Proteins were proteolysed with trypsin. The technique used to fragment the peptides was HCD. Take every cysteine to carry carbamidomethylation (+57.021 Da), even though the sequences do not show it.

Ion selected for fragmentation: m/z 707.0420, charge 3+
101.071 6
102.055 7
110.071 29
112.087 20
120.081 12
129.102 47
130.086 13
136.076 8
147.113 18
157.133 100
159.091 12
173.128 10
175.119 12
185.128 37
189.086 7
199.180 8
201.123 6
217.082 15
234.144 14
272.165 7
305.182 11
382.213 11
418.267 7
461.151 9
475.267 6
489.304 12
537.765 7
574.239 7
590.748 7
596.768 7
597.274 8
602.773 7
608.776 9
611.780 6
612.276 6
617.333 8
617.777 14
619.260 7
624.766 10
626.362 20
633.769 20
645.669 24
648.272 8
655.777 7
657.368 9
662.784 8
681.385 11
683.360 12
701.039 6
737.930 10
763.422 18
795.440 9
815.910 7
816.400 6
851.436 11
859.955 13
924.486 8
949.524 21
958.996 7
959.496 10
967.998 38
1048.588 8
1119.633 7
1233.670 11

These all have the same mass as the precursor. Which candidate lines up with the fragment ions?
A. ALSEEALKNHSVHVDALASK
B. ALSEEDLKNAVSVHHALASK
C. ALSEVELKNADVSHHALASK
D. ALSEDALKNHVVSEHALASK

Answer: B

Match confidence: 0.99
Marked peaks: y1+ (147.113); y2+ (234.144); y3+ (305.182); y4+ (418.267); y5+ (489.304); y6+ (626.362); y7+ (763.422); y7++ (382.213); y9+ (949.524); y9++ (475.267); y10+ (1048.588); y11+ (1119.633); y12+ (1233.670); y12++ (617.333); y13++ (681.385); y14++ (737.930); y15++ (795.440); y16++ (859.955); y17++ (924.486); y18++ (967.998); y18+++ (645.669); y19+++ (683.360); b2+ (185.128); b3+ (272.165); b15++ (815.910); b16++ (851.436); y1-H2O+ (129.102); y1-NH3+ (130.086); y4-NH3++ (201.123); y18-H2O++ (958.996); y18-NH3++ (959.496); a2+ (157.133); p-H2O+++ (701.039); int SE-CO (189.086); int SE (217.082); int SEED (461.151); imm. E (102.055); imm. H (110.071)